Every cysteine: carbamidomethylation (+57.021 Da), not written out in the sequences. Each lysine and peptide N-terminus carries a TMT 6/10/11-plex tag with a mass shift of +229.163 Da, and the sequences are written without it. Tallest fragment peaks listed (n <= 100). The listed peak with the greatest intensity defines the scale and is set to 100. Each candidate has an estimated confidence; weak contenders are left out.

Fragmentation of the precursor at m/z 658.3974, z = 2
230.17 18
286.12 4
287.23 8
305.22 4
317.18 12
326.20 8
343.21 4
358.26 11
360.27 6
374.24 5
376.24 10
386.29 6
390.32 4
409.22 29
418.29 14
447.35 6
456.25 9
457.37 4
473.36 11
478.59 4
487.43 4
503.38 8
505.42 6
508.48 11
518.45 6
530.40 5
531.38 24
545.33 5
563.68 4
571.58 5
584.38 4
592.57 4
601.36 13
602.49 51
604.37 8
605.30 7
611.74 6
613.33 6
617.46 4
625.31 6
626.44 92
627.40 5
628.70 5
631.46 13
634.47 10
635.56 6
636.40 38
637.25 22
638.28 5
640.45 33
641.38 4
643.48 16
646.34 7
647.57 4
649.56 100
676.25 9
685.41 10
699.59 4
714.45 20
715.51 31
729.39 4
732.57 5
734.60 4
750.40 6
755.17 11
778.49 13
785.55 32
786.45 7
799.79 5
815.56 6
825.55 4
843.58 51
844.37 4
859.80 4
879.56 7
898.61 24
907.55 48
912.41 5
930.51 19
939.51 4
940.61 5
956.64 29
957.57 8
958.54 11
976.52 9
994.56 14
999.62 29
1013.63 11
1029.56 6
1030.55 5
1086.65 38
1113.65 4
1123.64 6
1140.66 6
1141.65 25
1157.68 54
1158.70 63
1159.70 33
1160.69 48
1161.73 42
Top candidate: STLALQLGQR
Certainty: almost certain
Not ruled out: none found
Calculated mass: 1314.7822 Da
Precursor error: -1.5 ppm
Cleavages seen: 9 of 9
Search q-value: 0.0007
Protein: tRNA dimethylallyltransferase (TRIT1, Q9H3H1)
Location: 37-46
Order not fixed by the main ion series: none
Assigned peaks: 317.18 b1, 343.21 y3-NH3, 360.27 y3, 390.32 a2, 418.29 b2, 456.25 y4-NH3, 473.36 y4, 503.38 a3, 531.38 b3, 601.36 y5, 602.49 b4, 649.56 precursor-H2O^2, 714.45 y6, 715.51 b5, 785.55 y7, 786.45 y7 iso1, 815.56 a6, 825.55 b6-H2O, 843.58 b6, 898.61 y8, 956.64 b7, 957.57 b7 iso1, 999.62 y9, 1013.63 b8, 1123.64 b9-H2O, 1141.65 b9

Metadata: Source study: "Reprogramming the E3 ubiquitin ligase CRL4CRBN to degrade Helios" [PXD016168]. Sample organism: Homo sapiens. Sample conditions: run type: fraction series; strain: Jurkat; material: cells; health: T-cell acute lymphoblastic leukemia cell line; time: 4 hours; tmt channels: vehicle (DMSO) x3, ALV1 1 µM, ALV2 1 µM; fraction: 24. The protein sample was treated with trypsin for digestion. Recorded with CID fragmentation (instrument: Orbitrap Fusion Lumos). Fragment masses are of low resolution, good to about 0.5 m/z.